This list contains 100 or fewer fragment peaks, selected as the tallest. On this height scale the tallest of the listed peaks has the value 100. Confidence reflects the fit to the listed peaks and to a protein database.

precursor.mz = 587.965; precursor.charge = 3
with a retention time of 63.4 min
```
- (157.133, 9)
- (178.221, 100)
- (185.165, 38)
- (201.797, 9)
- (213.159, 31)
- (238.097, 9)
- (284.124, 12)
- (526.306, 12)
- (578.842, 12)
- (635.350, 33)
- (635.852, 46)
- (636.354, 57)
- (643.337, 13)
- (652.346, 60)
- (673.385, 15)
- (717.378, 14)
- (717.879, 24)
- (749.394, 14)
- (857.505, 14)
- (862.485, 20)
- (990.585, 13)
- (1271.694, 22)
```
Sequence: ESLEPDAYALFHK[GG]K
ID confidence: very likely, 85%
Not ruled out: nothing close
Modified residues: a diglycine remnant of ubiquitin on K13
Molecular formula: C80H120N20O25
Bond coverage: 4 of 13
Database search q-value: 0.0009
Protein's organism: Homo sapiens
Order not fixed by the main ion series: E1-E4, P5-Y8, A9-L10, H12-K14
Ion assignments:
526.31 y3
643.34 y10-H2O(2+)
652.35 y10(2+)
673.39 y4
857.51 y6

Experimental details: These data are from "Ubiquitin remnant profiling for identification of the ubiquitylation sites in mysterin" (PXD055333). The sample was sourced from Homo sapiens. Recorded for this sample: strain: HEK293T; material: cells; genotype: mysterin RING finger and ATPase mutant (H4014N/K2426A/K2775A) overexpression; extract: K-ε-GG ubiquitin remnant peptide enrichment. Enzyme used for proteolysis: trypsin. Instrument: Orbitrap Fusion Lumos (fragmentation by HCD).